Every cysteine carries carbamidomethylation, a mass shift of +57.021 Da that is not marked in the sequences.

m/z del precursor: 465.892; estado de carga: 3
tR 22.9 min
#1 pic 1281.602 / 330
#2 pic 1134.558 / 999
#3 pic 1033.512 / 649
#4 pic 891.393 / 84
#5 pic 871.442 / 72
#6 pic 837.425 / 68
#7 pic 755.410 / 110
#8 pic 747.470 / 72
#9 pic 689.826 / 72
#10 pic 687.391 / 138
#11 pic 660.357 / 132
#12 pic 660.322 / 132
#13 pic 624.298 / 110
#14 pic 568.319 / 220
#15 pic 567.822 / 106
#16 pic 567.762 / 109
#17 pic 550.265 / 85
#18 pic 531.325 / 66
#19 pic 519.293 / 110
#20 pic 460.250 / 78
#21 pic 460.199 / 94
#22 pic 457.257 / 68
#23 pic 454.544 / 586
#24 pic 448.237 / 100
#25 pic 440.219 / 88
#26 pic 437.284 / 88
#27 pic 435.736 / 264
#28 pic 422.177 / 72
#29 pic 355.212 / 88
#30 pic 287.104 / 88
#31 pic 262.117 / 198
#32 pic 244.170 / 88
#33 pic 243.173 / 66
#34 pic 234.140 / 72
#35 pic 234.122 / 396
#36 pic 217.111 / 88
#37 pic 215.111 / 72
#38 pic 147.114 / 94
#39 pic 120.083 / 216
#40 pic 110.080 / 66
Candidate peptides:
1) NFTYDHVFQPK (near certain)
Mods: none
Formula: C66H90N16O18
Bonds covered: 7 of 10
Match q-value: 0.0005
Protein match: Kinesin motor domain protein (X801_03121, A0A1S8X2Q5)
Matched peaks: 120.083 -> imm F, 147.114 -> y1, 234.122 -> a2, 244.170 -> y2, 262.117 -> b2, 519.293 -> y4, 567.762 -> b9-H2O++, 755.410 -> y6, 1033.512 -> y8, 1134.558 -> y9, 1281.602 -> y10

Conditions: Sample organism: Opisthorchis viverrini. Sample details: material: extracellular vesicles pelleting at 15,000 g (microvesicles); extract: EV cargo (luminal) proteins. Proteolysis was carried out with trypsin. Spectrometer: TripleTOF 6600.